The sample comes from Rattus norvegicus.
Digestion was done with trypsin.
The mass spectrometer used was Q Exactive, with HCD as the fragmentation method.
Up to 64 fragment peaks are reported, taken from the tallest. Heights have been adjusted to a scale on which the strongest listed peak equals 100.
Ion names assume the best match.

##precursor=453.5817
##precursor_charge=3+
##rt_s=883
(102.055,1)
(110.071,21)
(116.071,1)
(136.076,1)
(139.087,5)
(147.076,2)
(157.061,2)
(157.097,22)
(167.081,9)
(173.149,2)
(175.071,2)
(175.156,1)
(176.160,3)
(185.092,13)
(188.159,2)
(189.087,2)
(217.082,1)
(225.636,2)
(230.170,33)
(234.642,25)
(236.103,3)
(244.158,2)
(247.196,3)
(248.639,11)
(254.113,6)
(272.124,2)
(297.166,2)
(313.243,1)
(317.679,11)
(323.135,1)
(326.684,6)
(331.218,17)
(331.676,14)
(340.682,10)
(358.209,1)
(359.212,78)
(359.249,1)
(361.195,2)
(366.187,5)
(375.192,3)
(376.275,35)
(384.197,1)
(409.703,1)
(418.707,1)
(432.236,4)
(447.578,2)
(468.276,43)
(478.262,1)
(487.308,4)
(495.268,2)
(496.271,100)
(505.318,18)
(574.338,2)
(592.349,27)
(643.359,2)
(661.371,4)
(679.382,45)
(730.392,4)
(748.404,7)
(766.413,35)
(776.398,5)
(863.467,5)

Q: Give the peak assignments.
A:
b2 496.271
b1 359.212
y4 679.382
a2 468.276
y1 376.275
y5 766.413
whole tag 230.170
y3 592.349
int. PS-CO 157.097
Imm-H 110.071
y2 505.318
a1 331.218
b4-H2O²⁺ 331.676
int. PS 185.092
b2²⁺ 248.639
b4²⁺ 340.682
int. PS-H2O 167.081
y5-H2O 748.404
int. PSS-H2O 254.113
y6 863.467
y4-H2O 661.371
y6²⁺ 432.236
y2-H2O 487.308
b5-H2O²⁺ 375.192
b3²⁺ 297.166
int. SE-CO 189.087
y3-H2O 574.338
precursor-H2O³⁺ 447.578
int. SS 175.071
int. SS-CO 147.076
y2-H2O²⁺ 244.158
int. PSS 272.124
int. SS-H2O 157.061
int. SE 217.082
b6-H2O²⁺ 418.707
b2-H2O 478.262
Imm-E 102.055
y1-NH3 359.249
b5²⁺ 384.197

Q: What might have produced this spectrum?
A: (+229.16)-EHPSSSEK(+229.16)
Match confidence: 99%

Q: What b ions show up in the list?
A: b1, b2, b3, b4 and b5.

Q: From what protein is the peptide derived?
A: Death-inducer obliterator 1 (Dido1, A0A8I5ZXE0), residues 131 to 138 (other genes whose proteins hold it: 1).

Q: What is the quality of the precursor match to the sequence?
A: Using the theoretical m/z of 453.5821, one obtains an error of -0.8 ppm.

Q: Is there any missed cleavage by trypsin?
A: None.